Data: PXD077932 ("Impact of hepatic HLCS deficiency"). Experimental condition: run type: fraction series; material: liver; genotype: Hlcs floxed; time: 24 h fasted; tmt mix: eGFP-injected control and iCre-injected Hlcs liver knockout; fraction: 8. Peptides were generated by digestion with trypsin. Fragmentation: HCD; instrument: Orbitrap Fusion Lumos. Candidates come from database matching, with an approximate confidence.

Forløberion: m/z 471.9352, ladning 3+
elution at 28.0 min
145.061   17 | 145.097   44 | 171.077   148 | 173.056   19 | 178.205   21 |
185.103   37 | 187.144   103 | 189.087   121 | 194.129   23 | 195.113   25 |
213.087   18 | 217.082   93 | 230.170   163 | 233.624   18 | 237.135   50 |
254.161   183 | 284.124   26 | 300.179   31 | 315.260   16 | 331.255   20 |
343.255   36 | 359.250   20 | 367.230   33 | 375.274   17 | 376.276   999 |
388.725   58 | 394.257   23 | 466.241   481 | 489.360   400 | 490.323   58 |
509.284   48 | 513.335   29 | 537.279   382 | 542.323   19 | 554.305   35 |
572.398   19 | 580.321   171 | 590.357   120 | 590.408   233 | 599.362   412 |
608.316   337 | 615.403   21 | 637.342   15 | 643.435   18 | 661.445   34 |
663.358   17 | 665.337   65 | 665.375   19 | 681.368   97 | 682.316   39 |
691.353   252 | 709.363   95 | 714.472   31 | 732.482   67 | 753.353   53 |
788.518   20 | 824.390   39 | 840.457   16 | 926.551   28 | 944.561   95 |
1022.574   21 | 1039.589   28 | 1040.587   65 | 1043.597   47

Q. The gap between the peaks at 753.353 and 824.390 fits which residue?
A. The spacing of 71.037 matches alanine (A), whose residue mass is 71.037.

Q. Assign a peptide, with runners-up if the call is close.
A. TDPRPDAATIK(+229.16), 0.99

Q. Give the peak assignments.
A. 189.087 [a2]; 213.087 [int DP]; 217.082 [b2]; 230.170 [tag ion]; 254.161 [int PR]; 284.124 [int PDA]; 359.250 [y1-NH3]; 376.276 [y1]; 466.241 [int DPRP]; 489.360 [y2]; 537.279 [int PRPDA]; 542.323 [y8-NH3++]; 572.398 [y3-H2O]; 590.357 [y9-H2O++]; 590.408 [y3]; 599.362 [y9++]; 608.316 [int PRPDAA]; 643.435 [y4-H2O]; 661.445 [y4]; 682.316 [b6]; 714.472 [y5-H2O]; 732.482 [y5]; 753.353 [b7]; 824.390 [b8]; 926.551 [y7-H2O]; 944.561 [y7]